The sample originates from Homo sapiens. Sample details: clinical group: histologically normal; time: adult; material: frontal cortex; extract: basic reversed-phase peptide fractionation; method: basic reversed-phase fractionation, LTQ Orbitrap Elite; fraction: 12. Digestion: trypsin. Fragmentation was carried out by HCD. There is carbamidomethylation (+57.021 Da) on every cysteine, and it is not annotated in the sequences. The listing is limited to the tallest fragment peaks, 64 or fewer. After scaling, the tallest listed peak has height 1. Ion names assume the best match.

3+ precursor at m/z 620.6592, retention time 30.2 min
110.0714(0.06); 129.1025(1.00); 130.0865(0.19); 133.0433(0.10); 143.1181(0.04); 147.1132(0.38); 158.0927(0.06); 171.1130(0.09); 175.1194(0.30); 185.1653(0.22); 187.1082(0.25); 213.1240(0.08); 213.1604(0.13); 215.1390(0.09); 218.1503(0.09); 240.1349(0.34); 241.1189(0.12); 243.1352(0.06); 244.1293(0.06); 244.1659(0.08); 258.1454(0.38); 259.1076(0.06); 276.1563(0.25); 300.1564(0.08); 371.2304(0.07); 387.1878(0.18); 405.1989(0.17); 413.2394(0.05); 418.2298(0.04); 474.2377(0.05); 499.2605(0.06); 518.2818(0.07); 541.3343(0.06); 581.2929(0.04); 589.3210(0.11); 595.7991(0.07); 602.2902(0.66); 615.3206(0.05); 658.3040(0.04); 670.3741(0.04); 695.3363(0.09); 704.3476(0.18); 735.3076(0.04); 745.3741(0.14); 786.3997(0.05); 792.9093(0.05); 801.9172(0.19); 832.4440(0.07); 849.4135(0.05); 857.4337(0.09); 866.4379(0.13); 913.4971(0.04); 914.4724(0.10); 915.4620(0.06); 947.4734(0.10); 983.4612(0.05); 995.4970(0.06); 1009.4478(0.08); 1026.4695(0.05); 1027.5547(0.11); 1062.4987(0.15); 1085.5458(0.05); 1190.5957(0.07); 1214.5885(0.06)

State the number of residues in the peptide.
Length: 16 residues.

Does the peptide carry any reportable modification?
No, none.

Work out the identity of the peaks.
147.1132 = y1 +K, 276.1563 = y2 +E, 405.1989 = y3 +E, 518.2818 = y4 +I, 589.3210 = y5 +A, 704.3476 = y6 +D, 832.4440 = y7 +K, 947.4734 = y8 +D, 474.2377 = y8++, 1062.4987 = y9 +D, 1190.5957 = y10 +K, 595.7991 = y10++, 745.3741 = y13++ +GLE, 801.9172 = y14++ +L, 866.4379 = y15++ +E, 258.1454 = b2 +KE, 371.2304 = b3 +L, 541.3343 = b5 +GL, 670.3741 = b6 +E, 913.4971 = b8 +KD, 792.9093 = b14++, 857.4337 = b15++ +E, 129.1025 = y1-H2O, 130.0865 = y1-NH3, 387.1878 = y3-H2O, 240.1349 = b2-H2O, 241.1189 = b2-NH3, 143.1181 = int LG-CO, 171.1130 = int LG, 215.1390 = int EL-CO, 243.1352 = int EL, 244.1293 = int KD, 300.1564 = int ELG, 413.2394 = int ELGL

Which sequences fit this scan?
KELGLEKDDKDAIEEK - 0.99

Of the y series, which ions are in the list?
y1, y2, y3, y4, y5, y6, y7, y8, y9, y10, y13, y14 and y15.